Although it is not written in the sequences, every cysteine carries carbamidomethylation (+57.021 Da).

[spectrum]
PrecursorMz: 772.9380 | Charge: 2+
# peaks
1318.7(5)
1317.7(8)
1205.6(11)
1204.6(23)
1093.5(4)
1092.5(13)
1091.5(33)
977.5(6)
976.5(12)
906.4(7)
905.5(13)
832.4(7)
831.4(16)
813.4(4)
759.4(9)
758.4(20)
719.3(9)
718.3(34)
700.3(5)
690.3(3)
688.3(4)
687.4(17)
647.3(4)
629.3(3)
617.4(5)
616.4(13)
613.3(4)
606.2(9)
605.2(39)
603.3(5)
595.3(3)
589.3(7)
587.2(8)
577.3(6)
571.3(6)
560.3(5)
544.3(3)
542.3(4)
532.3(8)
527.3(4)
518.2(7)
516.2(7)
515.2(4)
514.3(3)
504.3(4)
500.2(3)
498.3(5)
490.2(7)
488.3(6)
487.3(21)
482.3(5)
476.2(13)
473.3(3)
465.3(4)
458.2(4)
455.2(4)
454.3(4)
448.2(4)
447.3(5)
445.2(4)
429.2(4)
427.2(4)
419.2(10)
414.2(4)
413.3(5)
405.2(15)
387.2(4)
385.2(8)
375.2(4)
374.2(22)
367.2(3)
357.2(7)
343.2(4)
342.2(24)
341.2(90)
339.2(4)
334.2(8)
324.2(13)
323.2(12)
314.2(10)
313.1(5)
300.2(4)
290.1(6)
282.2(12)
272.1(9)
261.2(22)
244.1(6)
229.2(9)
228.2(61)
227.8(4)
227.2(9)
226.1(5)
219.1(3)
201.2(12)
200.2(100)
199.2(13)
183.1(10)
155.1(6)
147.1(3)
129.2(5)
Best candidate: NLLIDAFAAEILNK (firm)
Formula: C71H117N17O21
Theoretical neutral mass: 1543.8610 Da
Matched intensity: 54%
Bond coverage: 12 of 13
Interpreted peaks: 200.2 a2; 341.2 b3; 228.2 b2; 1091.5 y10; 1204.6 y11; 261.2 y2; 374.2 y3; 487.3 y4; 758.4 y7; 687.4 y6; 905.5 y8; 616.4 y5; 324.2 b3-NH3; 1092.5 y10+i; 976.5 y9; 323.2 b3-H2O; 1205.6 y11+i; 759.4 y7+i; 1317.7 y12; 906.4 y8+i; 357.2 y3-NH3; 488.3 y4+i; 244.1 y2-NH3; 977.5 y9+i; 1318.7 y12+i; 313.1 a3; 617.4 y5+i; 688.3 y6+i; 454.3 b4; 375.2 y3+i; 147.1 y1

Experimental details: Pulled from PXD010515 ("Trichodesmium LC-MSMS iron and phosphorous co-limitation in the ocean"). Species of origin: Trichodesmium erythraeum IMS101. Sample details: strain: IMS101. Digestion of the proteins employed trypsin. Data acquired on Orbitrap Fusion. Fragment m/z values are accurate only to about 0.5.